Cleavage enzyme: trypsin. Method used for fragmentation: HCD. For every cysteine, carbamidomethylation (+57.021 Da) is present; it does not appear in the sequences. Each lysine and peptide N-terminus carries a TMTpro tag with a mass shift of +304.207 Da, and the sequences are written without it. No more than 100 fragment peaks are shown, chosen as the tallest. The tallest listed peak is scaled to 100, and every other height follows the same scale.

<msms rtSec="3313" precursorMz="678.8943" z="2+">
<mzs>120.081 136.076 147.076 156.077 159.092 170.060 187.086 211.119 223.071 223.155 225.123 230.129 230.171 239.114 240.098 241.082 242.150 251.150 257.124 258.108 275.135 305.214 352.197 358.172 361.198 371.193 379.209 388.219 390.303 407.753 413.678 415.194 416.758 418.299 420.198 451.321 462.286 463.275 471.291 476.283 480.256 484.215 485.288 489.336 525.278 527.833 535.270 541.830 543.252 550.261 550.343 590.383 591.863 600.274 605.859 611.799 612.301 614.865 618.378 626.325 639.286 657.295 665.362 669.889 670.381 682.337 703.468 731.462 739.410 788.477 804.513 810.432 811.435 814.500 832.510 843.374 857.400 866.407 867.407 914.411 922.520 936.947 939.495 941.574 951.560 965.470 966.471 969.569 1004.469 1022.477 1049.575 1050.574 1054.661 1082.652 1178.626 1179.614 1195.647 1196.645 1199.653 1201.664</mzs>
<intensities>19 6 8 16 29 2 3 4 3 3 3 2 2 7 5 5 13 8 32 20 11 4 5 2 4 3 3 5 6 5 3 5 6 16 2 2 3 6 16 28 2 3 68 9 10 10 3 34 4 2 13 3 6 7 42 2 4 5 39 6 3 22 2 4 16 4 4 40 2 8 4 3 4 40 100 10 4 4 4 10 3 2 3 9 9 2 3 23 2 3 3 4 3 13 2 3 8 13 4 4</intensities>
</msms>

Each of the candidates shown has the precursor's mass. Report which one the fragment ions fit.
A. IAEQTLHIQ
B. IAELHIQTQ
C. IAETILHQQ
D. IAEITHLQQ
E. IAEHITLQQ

Answer D: IAEITHLQQ. Count of matched b and y ions: 7 for A, 9 for B, 12 for C, 17 for D and 13 for E.

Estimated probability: 99%
Identified fragments: y(1) 147.076; internal-TH-CO 211.119; internal-HL-CO 223.155; internal-TH 239.114; internal-LQ 242.150; internal-HL 251.150; y(2)-H2O 257.124; y(2)-NH3 258.108; y(2) 275.135; whole tag 305.214; internal-ITH 352.197; y(3)-NH3 371.193; internal-HLQ 379.209; y(3) 388.219; a(1) 390.303; b(1) 418.299; b(6)-H2O++ 476.283; internal-THLQ 480.256; b(6)++ 485.288; b(2) 489.336; y(4) 525.278; b(7)++ 541.830; a(3) 590.383; b(8)++ 605.859; b(3) 618.378; y(5) 626.325; precursor-H2O++ 669.889; precursor-NH3++ 670.381; a(4) 703.468; b(4) 731.462; y(6) 739.410; a(5) 804.513; b(5)-H2O 814.500; b(5) 832.510; y(8) 939.495; a(6) 941.574; b(6)-H2O 951.560; b(6) 969.569; a(7) 1054.661; b(7) 1082.652